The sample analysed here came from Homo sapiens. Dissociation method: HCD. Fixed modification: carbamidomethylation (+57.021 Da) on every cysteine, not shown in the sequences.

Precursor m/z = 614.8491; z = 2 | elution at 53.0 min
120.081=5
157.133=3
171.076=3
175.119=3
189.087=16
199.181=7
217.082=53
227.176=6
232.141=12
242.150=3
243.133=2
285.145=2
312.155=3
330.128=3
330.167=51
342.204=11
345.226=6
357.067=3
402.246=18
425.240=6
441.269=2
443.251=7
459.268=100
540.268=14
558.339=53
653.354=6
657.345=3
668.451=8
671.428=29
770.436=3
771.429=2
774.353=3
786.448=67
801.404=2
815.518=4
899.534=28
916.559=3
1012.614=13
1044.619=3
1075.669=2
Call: SELLDLVGGLGR, 0.99
Modified residues: none | Monoisotopic mass: 1227.6823 Da | Precursor error: +1.1 ppm | Protein match: Solute carrier family 22 member 12 (SLC22A12, Q96S37) | Residues the ladder does not order: S1-E2
Fragment matches: 175.119 y1 +R | 232.141 y2 +G | 345.226 y3 +L | 402.246 y4 +G | 459.268 y5 +G | 558.339 y6 +V | 671.428 y7 +L | 786.448 y8 +D | 899.534 y9 +L | 1012.614 y10 +L | 217.082 b2 +SE | 330.167 b3 +L | 443.251 b4 +L | 770.436 b7 +DLV | 441.269 y9-H2O++ | 312.155 b3-H2O | 425.240 b4-H2O | 540.268 b5-H2O | 653.354 b6-H2O | 189.087 a2 | 199.181 LL-CO internal | 227.176 LL internal | 243.133 EL internal | 342.204 LLD internal